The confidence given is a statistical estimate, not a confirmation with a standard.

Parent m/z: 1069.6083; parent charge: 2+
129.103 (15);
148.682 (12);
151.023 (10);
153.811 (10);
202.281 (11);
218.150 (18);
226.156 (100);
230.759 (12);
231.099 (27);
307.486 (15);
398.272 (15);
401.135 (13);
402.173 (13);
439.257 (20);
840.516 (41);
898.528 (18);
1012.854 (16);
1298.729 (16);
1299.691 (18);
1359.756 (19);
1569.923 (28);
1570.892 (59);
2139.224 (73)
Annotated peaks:
218.150  y2
840.516  y8
1359.756  y12
231.099  b2
129.103  y1-H2O
Ranking: {"TELPKPIYENIPLIDAIAK": 0.60}

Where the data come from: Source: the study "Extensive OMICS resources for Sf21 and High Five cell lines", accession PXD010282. Species in the dataset: Spodoptera frugiperda and Trichoplusia ni. The proteins were cleaved with trypsin. Fragments with a clear isotope pattern were recalculated as singly charged ions.